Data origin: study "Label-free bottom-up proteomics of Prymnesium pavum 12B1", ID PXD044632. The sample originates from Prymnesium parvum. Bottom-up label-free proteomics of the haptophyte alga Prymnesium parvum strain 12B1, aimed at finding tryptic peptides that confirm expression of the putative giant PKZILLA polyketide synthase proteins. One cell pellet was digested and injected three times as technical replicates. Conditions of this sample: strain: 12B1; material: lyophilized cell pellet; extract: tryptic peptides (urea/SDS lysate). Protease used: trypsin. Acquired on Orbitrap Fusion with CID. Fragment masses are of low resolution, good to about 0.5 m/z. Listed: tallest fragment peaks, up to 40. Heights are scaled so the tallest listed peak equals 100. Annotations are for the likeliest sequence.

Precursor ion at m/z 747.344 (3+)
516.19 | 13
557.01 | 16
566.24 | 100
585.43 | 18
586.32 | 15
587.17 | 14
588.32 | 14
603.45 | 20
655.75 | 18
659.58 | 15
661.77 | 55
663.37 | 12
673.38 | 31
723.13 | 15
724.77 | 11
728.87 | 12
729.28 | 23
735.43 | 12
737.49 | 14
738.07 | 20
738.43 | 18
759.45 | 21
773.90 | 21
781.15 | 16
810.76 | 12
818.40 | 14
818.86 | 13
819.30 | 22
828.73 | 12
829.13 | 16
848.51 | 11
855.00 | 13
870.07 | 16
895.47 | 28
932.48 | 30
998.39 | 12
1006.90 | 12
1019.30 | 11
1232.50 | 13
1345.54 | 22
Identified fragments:
- 566.24: y4
- 781.15: y6 +SQ
- 895.47: y7 +N
- 819.30: y13^2
- 1006.90: y16^2 +DFL
- 603.45: b6
- 759.45: b7 +K[+27.9949]
- 1232.50: b11
- 1345.54: b12 +I
- 673.38: b12^2
- 773.90: b14^2 +NS
- 829.13: b15-18^2
First choice: GGLDFLK[+27.9949]DDENINSQPFM[+15.9949]R - unlikely / [+27.9949]-GGLDFLKDDENINSQPFM[+15.9949]R - unlikely
Localization is not certain.
Measured neutral mass: 2239.010 Da